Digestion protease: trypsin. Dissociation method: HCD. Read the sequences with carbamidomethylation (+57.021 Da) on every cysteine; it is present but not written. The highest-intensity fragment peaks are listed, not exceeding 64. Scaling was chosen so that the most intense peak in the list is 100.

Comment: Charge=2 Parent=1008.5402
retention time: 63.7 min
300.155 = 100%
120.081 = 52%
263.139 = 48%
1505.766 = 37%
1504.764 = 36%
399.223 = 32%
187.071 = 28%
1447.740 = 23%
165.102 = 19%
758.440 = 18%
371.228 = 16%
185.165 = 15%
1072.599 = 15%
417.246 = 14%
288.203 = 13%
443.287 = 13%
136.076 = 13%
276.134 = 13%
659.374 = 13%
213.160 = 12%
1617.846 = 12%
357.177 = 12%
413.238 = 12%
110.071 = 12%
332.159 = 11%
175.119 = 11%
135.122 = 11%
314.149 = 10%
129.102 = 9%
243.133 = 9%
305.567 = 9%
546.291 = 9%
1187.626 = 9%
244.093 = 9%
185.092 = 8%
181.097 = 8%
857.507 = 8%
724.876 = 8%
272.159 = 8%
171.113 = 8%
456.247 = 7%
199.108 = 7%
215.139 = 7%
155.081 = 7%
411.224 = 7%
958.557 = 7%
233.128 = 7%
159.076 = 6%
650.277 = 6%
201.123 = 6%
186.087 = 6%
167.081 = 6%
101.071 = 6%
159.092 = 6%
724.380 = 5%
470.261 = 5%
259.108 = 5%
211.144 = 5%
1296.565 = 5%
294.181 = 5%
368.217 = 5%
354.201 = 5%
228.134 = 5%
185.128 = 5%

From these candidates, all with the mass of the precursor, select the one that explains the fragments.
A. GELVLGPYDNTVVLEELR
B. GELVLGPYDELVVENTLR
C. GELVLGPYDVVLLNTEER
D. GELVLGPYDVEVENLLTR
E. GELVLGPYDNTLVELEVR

Answer A: GELVLGPYDNTVVLEELR. Matched b and y ions: 17 for A, 11 for B, 10 for C, 10 for D and 12 for E.

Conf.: almost certain, 99%
Labelled peaks: 136.08 (Imm-Y) | 155.08 (GP internal) | 159.08 (a2) | 171.11 (LG internal) | 175.12 (y1) | 185.17 (LV-CO internal) | 187.07 (b2) | 201.12 (TV internal) | 213.16 (LV internal) | 215.14 (EL-CO internal) | 243.13 (EL internal) | 272.16 (a3) | 288.20 (y2) | 300.16 (b3) | 371.23 (a4) | 399.22 (b4) | 417.25 (y3) | 546.29 (y4) | 659.37 (y5) | 724.38 (y12^2) | 724.88 (y12^2 M+1) | 758.44 (y6) | 857.51 (y7) | 958.56 (y8) | 1072.60 (y9) | 1187.63 (y10) | 1447.74 (y12) | 1504.76 (y13) | 1505.77 (y13 M+1) | 1617.85 (y14)